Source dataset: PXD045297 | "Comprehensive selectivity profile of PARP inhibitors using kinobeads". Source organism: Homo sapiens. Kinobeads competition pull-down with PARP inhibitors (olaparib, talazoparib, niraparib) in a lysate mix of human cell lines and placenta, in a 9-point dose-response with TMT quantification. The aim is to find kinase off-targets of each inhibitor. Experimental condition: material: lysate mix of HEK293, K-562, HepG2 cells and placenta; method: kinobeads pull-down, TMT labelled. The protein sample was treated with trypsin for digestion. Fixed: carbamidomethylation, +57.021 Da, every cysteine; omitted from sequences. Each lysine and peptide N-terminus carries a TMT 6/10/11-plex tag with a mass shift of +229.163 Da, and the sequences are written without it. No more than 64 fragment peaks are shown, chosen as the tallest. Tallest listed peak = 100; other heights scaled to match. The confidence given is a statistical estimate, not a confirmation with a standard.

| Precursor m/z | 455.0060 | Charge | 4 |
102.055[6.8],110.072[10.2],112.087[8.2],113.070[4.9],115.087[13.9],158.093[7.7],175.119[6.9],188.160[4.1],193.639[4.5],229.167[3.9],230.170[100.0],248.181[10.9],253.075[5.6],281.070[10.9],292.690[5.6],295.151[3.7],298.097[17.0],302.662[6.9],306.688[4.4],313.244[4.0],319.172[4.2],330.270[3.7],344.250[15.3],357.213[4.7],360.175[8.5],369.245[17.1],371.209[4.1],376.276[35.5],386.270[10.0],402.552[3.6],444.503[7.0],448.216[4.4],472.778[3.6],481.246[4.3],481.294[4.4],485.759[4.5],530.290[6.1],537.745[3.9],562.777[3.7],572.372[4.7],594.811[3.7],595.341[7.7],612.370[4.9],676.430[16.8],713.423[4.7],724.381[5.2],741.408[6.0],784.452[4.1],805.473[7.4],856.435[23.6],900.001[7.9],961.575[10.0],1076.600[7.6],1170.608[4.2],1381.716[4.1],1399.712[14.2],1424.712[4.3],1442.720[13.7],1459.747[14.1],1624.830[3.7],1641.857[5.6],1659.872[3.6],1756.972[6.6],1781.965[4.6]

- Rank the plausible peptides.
  RPEEDRESGRK (confidence 99%)

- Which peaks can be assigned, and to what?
  y1 (376.276), y4 (676.430), y5 (805.473), y6 (961.575), y6^2+ (481.294), y7 (1076.600), y8^3+ (402.552), b1 (386.270), b1^2+ (193.639), b3 (612.370), b3^2+ (306.688), b4 (741.408), b4^2+ (371.209), b5 (856.435), b10^3+ (481.246), y3-17 (572.372), y6-17^2+ (472.778), y7-17^2+ (530.290), y8-17^2+ (594.811), b3-17 (595.341), b4-17 (724.381), b7-17^2+ (562.777), b10-17 (1424.712), immonium E (102.055), immonium R-17 (112.087), tag ion (230.170)

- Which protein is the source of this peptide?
  Serine/threonine-protein kinase MARK2 (MARK2, Q7KZI7), residues 436 to 446.

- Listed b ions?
  b1, b3, b4, b5 and b10.